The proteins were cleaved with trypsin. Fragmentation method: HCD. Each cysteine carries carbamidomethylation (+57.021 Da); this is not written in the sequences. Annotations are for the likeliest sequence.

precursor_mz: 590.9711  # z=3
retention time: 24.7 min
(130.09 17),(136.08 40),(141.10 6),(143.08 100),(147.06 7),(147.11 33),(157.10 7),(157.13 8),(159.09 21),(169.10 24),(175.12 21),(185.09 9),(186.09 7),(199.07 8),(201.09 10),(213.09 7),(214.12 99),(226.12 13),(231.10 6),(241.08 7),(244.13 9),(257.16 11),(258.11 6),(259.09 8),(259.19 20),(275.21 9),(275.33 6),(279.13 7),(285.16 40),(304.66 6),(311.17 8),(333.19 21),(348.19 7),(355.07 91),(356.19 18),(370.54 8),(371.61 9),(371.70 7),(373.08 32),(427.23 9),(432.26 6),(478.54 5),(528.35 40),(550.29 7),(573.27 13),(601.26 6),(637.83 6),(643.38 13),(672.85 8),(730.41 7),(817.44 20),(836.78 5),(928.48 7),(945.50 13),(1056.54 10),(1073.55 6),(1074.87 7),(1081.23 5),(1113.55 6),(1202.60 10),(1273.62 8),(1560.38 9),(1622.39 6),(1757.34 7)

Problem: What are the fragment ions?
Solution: 147.11 [y1+ +K], 275.21 [y2+ +K], 528.35 [y5+ +GPV], 643.38 [y6+ +N[+0.9840]], 730.41 [y7+ +S], 817.44 [y8+ +S], 945.50 [y9+ +Q], 1202.60 [y11+ +EQ], 672.85 [y13++ +AA], 143.08 [b2+ +AA], 214.12 [b3+ +A], 285.16 [b4+ +A], 356.19 [b5+ +A], 427.23 [b6+ +A], 130.09 [y1-NH3+], 928.48 [y9-NH3+], 1056.54 [y10-NH3+], 257.16 [a4+], 201.09 [internal AE], 258.11 [internal EQ]

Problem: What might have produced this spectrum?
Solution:
  AAAAAAAAEQQSSN[+0.9840]GPVKK	secure

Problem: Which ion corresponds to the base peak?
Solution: The m/z 143.08 peak is b2+, meaning the first 2 residues (AA), charge 1+.

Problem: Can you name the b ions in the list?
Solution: b2, b3, b4, b5 and b6.